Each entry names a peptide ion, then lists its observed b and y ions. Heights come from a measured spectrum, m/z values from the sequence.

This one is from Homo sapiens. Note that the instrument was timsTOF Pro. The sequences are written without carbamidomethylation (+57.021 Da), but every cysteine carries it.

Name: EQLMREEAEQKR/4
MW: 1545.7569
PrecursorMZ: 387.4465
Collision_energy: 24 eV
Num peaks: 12
303.21 100 y2
316.18 48 y5(2+)
371.19 57 b3
431.27 63 y3
502.23 5 b4
523.27 60 y8(2+)
560.32 48 y4
588.79 77 y9(2+)
622.78 29 b10(2+)
631.35 42 y5
760.39 68 y6
787.38 43 b6

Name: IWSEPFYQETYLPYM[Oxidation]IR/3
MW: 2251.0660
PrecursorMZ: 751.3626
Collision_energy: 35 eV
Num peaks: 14
348.18 54 y5(2+)
516.25 48 b4
598.30 34 y4
613.30 4 b5
695.35 100 y5
760.37 39 b6
808.44 46 y6
868.92 27 y13(2+)
923.43 46 b7
971.50 14 y7
1070.00 4 y16(2+)
1072.55 16 y8
1201.59 10 y9
1557.73 25 b12

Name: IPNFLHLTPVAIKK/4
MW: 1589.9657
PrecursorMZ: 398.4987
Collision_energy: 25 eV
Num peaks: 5
275.21 100 y2
388.29 53 y3
459.33 74 y4
655.45 46 y6
756.50 82 y7

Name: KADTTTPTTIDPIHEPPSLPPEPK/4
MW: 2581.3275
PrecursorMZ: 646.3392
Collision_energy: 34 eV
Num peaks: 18
244.17 73 y2
470.26 47 y4
481.27 100 y9(2+)
517.26 53 b5
567.31 57 y5
618.31 89 b6
680.40 52 y6
719.39 63 y13(2+)
767.43 55 y7
816.41 26 b8
833.45 77 y15(2+)
908.46 35 b17(2+)
917.46 38 b9
934.49 65 y17(2+)
961.54 21 y9
983.02 89 y18(2+)
1030.54 68 b10
1105.57 10 b21(2+)